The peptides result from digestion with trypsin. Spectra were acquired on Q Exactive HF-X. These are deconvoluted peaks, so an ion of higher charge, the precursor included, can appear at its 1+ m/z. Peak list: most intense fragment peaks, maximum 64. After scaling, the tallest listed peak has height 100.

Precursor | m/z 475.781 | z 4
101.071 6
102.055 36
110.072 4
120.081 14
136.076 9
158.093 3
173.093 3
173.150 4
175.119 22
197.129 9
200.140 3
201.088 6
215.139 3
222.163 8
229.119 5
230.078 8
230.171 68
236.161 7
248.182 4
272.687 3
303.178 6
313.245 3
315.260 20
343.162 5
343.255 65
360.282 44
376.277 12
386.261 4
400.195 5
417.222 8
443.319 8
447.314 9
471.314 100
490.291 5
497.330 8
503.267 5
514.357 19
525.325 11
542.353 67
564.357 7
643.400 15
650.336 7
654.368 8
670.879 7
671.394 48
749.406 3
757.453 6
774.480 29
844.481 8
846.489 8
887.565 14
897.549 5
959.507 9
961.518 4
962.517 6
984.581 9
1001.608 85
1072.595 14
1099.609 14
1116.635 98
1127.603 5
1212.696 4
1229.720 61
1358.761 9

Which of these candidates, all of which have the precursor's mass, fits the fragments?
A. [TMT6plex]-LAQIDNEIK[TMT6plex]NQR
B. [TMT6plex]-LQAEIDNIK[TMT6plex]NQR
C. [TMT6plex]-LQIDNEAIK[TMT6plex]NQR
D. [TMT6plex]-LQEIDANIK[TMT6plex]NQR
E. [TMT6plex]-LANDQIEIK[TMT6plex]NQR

Final answer: B, [TMT6plex]-LQAEIDNIK[TMT6plex]NQR.

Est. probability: 0.99
What each peak is: 101.071 (immonium Q) | 102.055 (immonium E) | 158.093 (y1-NH3) | 173.093 (internal AE-CO) | 175.119 (y1) | 201.088 (internal AE) | 229.119 (internal ID) | 230.078 (internal DN) | 230.171 (whole tag) | 303.178 (y2) | 315.260 (a1) | 343.162 (internal IDN) | 343.255 (b1) | 400.195 (y3-NH3) | 417.222 (y3) | 443.319 (a2) | 471.314 (b2) | 514.357 (a3) | 525.325 (b3-NH3) | 542.353 (b3) | 643.400 (a4) | 654.368 (b4-NH3) | 670.879 (y9-H2O^2) | 671.394 (b4) | 757.453 (y4-NH3) | 774.480 (y4) | 887.565 (y5) | 984.581 (y6-NH3) | 1001.608 (y6) | 1099.609 (y7-NH3) | 1116.635 (y7) | 1212.696 (y8-NH3) | 1229.720 (y8) | 1358.761 (y9)